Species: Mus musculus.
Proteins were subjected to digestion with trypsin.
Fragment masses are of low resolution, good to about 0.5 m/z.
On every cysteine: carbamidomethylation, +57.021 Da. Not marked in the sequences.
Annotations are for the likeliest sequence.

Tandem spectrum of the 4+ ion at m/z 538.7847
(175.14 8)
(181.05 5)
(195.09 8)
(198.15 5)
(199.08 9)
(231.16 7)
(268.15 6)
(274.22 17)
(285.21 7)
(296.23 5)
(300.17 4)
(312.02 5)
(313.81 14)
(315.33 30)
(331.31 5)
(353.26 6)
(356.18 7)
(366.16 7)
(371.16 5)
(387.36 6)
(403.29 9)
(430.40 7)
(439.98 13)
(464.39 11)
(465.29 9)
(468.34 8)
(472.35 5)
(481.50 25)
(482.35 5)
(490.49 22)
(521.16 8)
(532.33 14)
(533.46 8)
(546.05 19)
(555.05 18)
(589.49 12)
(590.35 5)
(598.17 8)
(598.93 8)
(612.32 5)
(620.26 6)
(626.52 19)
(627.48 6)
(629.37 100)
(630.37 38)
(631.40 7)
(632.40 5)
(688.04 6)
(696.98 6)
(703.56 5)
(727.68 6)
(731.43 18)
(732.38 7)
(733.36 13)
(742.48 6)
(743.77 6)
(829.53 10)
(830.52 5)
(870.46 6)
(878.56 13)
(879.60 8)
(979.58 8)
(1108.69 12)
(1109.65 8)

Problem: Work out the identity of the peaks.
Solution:
175.14: y1 +R
274.22: y2 +V
403.29: y3 +E
532.33: y4 +E
629.37: y5 +P
315.33: y5++
742.48: y6 +L
829.53: y7 +S
195.09: b2 +GH
464.39: b4 +LR
731.43: b7 +PAV
878.56: b8 +F
439.98: b8++
490.49: b9++ +T
1108.69: b10 +E
555.05: b10++
612.32: y5-NH3
481.50: b9-H2O++
546.05: b10-H2O++
589.49: b11-H2O++
979.58: b9 or y17++
630.37: y5 13C
732.38: b7 13C
830.52: y7 13C
879.60: b8 13C
1109.65: b10 13C

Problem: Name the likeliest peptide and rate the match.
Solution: GHLRPAVFTESQSLPEEVR 0.99

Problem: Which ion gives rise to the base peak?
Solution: m/z 629.37 is y5: the last 5 residues (PEEVR), charge 1+.

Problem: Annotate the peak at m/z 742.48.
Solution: The signal at m/z 742.48 is annotated y6: the last 6 residues (LPEEVR), charge 1+.

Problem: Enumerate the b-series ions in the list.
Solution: b2, b4, b7, b8, b9 and b10.